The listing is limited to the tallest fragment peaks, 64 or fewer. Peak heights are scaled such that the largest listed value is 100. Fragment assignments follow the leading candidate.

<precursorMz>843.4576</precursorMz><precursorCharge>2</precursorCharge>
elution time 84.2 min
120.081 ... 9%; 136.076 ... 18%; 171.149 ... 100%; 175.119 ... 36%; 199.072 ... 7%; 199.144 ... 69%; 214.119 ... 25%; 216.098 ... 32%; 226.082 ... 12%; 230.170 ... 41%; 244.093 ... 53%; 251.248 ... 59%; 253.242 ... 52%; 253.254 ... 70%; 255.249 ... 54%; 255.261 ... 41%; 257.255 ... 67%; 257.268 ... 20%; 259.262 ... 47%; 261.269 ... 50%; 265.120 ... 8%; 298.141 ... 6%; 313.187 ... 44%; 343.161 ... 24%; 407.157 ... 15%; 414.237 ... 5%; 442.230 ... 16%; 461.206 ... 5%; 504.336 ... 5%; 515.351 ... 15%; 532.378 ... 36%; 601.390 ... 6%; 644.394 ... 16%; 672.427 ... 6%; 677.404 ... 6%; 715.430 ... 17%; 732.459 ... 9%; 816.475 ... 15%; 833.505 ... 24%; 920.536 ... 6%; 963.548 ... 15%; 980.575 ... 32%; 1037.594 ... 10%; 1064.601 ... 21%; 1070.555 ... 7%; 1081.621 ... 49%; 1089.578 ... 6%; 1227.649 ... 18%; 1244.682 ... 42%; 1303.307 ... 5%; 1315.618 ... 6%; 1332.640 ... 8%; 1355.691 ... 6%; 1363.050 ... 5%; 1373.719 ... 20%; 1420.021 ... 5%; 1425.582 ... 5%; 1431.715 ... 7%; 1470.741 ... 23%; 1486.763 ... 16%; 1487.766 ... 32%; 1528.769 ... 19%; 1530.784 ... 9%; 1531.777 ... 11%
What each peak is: 175.119 = y(1) | 532.378 = y(2) | 732.459 = y(4) | 833.505 = y(5) | 980.575 = y(6) | 1081.621 = y(7) | 1244.682 = y(8) | 1373.719 = y(9) | 1487.766 = y(10) | 199.144 = b(2) | 313.187 = b(3) | 442.230 = b(4) | 515.351 = y(2)-NH3 | 644.394 = y(3)-NH3 | 715.430 = y(4)-NH3 | 816.475 = y(5)-NH3 | 963.548 = y(6)-NH3 | 1064.601 = y(7)-NH3 | 1227.649 = y(8)-NH3 | 1470.741 = y(10)-NH3 | 171.149 = a(2) | 414.237 = a(4) | 214.119 = int VN | 216.098 = int NE-CO | 226.082 = int NE-H2O | 244.093 = int NE | 265.120 = int YT | 343.161 = int VNE | 407.157 = int NEY | 120.081 = F immonium | 136.076 = Y immonium | 230.170 = tag ion
First choice: VVNEYTFTAEK(tmt)R, probability 99%
Molecular formula: C73[13C]4H121N18[15N]O23; Monoisotopic mass: 1684.8987 Da; Bonds covered: 9 of 11; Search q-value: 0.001; Source protein: Ig-like domain-containing protein (MGAL_10B033035, A0A8B6EE65); Observed mass: 1684.901 Da; Residues the ladder does not order: A9-E10

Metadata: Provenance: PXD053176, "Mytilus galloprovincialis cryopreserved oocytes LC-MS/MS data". The sample originates from Mytilus galloprovincialis. The sample: material: oocytes; multiplexed conditions: seawater control, DMSO 1.5 M, ethylene glycol 1.5 M, each cryoprotectant with flash freezing or monitored slow freezing; fraction: 8. Cleaved with trypsin. Analysis was carried out on LTQ Orbitrap Elite.